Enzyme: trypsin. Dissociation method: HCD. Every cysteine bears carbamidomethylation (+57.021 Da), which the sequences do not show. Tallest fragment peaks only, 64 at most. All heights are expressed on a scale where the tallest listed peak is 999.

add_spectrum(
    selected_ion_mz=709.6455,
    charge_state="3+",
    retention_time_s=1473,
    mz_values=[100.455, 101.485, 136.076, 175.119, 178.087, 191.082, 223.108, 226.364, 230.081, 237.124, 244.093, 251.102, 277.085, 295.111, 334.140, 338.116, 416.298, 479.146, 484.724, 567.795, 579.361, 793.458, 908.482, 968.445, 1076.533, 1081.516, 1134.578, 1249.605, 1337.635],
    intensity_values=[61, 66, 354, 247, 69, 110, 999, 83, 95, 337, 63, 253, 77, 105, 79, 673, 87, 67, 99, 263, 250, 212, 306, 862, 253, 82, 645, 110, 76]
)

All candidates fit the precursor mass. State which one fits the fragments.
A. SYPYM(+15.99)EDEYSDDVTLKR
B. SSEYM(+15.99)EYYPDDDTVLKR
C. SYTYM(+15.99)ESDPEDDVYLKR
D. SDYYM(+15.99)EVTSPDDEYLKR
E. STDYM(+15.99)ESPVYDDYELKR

C - SYTYM(+15.99)ESDPEDDVYLKR. Counting the matched b and y ions gives 3 for A, 2 for B, 9 for C, 3 for D and 2 for E.

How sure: 99%
Peak assignments: imm(Y) 136.076 | y1 175.119 | a2 223.108 | b2 251.102 | int M(+15.99)E 277.085 | b3-H2O 334.140 | y3 416.298 | int M(+15.99)ESD 479.146 | y9++ 567.795 | y4 579.361 | y6 793.458 | y7 908.482 | y9 1134.578 | y10 1249.605